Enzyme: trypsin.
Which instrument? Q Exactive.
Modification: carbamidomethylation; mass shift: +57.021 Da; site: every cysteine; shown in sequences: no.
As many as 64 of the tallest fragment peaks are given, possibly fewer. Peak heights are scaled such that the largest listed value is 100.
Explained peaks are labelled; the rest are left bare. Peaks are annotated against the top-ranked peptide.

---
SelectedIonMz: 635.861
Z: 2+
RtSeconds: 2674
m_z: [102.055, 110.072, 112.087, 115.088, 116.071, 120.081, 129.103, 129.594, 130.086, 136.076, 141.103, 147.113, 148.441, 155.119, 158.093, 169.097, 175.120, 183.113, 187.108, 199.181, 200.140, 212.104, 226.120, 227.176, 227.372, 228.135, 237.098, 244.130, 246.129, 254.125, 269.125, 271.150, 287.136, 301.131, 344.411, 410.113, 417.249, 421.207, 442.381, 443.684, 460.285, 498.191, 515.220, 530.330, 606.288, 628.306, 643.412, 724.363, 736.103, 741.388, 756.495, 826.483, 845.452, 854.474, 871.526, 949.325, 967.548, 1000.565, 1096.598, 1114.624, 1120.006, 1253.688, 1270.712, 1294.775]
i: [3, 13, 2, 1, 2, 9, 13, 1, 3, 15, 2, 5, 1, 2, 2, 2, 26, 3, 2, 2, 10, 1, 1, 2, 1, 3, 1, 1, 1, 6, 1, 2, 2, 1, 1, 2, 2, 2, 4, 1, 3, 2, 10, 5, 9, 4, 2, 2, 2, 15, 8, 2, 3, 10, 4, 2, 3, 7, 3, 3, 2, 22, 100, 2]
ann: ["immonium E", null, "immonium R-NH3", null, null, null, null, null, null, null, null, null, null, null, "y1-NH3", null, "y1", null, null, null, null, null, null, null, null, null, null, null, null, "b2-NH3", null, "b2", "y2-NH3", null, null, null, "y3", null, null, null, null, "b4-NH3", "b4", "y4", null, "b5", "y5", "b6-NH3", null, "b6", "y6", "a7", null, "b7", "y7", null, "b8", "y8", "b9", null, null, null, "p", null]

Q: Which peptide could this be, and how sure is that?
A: NREDLLILER
Est. probability: 99%
Alternative assignments: -

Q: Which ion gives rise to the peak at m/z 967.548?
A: The identity of the m/z 967.548 peak is b8: the first 8 residues (NREDLLIL), charge 1+.